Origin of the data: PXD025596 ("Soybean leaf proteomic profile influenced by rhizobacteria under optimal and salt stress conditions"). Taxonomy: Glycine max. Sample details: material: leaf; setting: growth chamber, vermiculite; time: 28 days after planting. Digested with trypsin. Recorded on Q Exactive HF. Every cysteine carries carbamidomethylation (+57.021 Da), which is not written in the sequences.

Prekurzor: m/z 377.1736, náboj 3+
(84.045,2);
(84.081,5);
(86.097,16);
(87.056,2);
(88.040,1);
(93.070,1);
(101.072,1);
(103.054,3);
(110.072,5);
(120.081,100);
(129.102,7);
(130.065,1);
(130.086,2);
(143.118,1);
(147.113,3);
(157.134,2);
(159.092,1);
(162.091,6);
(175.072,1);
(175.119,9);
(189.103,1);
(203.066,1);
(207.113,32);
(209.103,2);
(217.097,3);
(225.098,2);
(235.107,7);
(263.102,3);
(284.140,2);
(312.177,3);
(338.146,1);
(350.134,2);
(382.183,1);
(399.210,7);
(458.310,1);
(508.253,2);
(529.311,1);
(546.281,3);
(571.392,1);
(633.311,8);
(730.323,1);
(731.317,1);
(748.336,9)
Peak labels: 175.119 is y1 +R, 312.177 is y2 +H, 399.210 is y3 +S, 546.281 is y4 +F, 633.311 is y5 +S, 748.336 is y6 +D, 235.107 is b2 +FS, 730.323 is y6-H2O, 217.097 is b2-H2O, 207.113 is a2, 175.072 is internal DS-CO, 203.066 is internal DS, 225.098 is internal SH, 263.102 is internal FD, 350.134 is internal SFD, 88.040 is immonium D, 110.072 is immonium H, 120.081 is immonium F
Proposed sequence: FSFDSFSHR
How sure: 99%
Modifications: none | Chemical formula: C52H68N14O15 | Monoisotopic mass: 1128.4989 Da | Error: +0.1 ppm | Intensity explained: 74% | Cleavages seen: 7 of 8